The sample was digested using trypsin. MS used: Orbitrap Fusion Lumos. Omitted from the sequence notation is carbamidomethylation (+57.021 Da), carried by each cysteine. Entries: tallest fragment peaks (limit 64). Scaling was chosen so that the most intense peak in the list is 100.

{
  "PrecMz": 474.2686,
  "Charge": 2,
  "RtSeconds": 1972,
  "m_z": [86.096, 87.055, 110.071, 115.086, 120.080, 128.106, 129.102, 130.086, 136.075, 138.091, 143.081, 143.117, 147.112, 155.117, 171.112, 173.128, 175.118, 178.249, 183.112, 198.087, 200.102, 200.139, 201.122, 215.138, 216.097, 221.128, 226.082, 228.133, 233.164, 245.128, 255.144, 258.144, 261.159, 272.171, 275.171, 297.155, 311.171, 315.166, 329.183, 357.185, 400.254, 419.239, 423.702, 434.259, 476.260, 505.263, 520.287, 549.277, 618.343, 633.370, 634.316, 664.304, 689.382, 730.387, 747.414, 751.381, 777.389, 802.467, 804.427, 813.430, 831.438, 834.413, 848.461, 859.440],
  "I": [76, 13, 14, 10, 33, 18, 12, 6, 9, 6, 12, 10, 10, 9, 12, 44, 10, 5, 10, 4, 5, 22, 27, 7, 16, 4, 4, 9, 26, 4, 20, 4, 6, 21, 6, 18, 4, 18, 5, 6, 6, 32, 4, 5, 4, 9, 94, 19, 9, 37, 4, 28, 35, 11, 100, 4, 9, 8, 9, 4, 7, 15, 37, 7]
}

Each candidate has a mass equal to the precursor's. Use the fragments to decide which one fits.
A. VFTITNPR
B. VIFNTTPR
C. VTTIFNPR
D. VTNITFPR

Pick D, VTNITFPR.

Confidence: very high
Peak labels:
* 86.096 = imm(L/I)
* 87.055 = imm(N)
* 120.080 = imm(F)
* 173.128 = a2
* 175.118 = y1
* 183.112 = b2-H2O
* 198.087 = TN-H2O internal
* 200.139 = NI-CO internal
* 201.122 = b2
* 215.138 = IT internal
* 216.097 = TN internal
* 228.133 = NI internal
* 245.128 = FP internal
* 255.144 = y2-NH3
* 272.171 = y2
* 297.155 = b3-H2O
* 311.171 = TNI-H2O internal
* 315.166 = b3
* 329.183 = TNI internal
* 419.239 = y3
* 520.287 = y4
* 633.370 = y5
* 730.387 = y6-NH3
* 747.414 = y6
* 831.438 = y7-NH3
* 848.461 = y7
Probably mixed in: LGLDYNPR/2 at m/z 474.25, with b2 171.112, y4 549.277, y5 664.304, y6 777.389, y7 834.413